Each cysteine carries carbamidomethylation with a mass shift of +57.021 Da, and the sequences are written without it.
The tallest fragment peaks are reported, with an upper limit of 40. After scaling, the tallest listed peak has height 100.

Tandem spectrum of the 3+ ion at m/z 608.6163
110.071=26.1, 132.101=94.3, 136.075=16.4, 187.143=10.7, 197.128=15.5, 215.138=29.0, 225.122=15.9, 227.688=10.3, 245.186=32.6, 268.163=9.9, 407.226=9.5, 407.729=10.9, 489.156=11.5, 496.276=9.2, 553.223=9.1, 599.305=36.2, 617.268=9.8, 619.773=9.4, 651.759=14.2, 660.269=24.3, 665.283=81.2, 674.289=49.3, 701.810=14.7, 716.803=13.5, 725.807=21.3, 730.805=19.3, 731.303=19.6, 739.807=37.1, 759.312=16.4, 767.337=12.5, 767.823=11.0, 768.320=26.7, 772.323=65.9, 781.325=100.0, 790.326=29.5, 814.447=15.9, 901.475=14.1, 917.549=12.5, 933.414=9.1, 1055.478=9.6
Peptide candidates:
* ELEEQHGIHCNMTLL (confidence 85%)
* another sequence or form (confidence 15%)
Precursor error: -3.9 ppm
Backbone bonds with an ion: 5 of 14
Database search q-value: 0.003
Order not shown by the fragments: E1-C10
Peaks accounted for: 781.325 [b(13)-H2O(2+)], 132.101 [y(1)], 665.283 [b(11)-H2O(2+)], 674.289 [b(11)(2+)], 739.807 [b(12)(2+)], 245.186 [y(2)], 790.326 [b(13)(2+)], 215.138 [a(2)], 110.071 [imm H], 731.303 [b(12)-H2O(2+)+i], 730.805 [b(12)-H2O(2+)], 225.122 [b(2)-H2O], 617.268 [b(10)(2+)], 1055.478 [b(9)-H2O]

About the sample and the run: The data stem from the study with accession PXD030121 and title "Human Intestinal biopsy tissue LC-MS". The origin of the sample is Homo sapiens. Recorded for this sample: material: colon biopsy tissue; clinical group: severe ulcerative colitis; treatment: none (no infliximab history). Digestion protease: trypsin. Setup: Orbitrap Exploris 480, HCD.